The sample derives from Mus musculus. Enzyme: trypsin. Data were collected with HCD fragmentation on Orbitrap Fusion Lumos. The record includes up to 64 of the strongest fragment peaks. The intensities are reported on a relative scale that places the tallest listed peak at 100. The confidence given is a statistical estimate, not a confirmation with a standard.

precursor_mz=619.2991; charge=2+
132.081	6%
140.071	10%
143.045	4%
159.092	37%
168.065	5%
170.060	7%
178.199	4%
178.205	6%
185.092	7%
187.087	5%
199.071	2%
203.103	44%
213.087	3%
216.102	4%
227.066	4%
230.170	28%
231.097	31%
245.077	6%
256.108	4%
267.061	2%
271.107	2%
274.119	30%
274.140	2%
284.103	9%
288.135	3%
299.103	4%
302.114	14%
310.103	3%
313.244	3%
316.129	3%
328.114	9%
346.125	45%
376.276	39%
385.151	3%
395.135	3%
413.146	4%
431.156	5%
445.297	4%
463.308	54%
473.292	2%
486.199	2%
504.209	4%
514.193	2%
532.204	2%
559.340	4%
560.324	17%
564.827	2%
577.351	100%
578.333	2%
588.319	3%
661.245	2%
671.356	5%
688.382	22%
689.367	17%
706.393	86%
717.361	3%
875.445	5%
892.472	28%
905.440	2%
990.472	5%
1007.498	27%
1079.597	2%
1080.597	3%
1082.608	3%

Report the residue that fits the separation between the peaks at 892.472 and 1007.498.
The residue mass of aspartate (D) is 115.027, which matches the gap of 115.026.

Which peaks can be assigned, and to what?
{"y_3+": 577.351, "y_4+": 706.393, "y_2+": 463.308, "b_3+": 346.125, "a_2+": 203.103, "y_1+": 376.276, "W immonium": 159.092, "b_2+": 231.097, "internal DW-CO": 274.119, "whole tag": 230.170, "y_5+": 892.472, "y_6+": 1007.498, "y_4-H2O+": 688.382, "y_3-NH3+": 560.324, "y_4-NH3+": 689.367, "internal DW": 302.114, "b_3-H2O+": 328.114, "internal ED": 245.077, "y_6-NH3+": 990.472, "internal EDW": 431.156, "y_5-NH3+": 875.445, "y_2-H2O+": 445.297, "a_4+": 504.209, "y_3-H2O+": 559.340, "internal EDW-H2O": 413.146, "internal ED-H2O": 227.066, "internal WE": 316.129, "b_2-H2O+": 213.087, "internal WE-CO": 288.135, "b_4+": 532.204, "b_5+": 661.245, "b_4-H2O+": 514.193}

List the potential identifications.
TEDWENSK(tmt), very strong, 99%

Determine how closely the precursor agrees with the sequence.
Computed m/z 619.2985, giving +0.9 ppm error.

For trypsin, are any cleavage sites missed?
Missed cleavages: none.

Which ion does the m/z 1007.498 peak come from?
m/z 1007.498 is assigned as y_6+, that is, the last 6 residues (DWENSK), charge 1+.

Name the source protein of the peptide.
Small ribosomal subunit protein mS35 (Mrps35, Q8BJZ4), residues 233 to 240.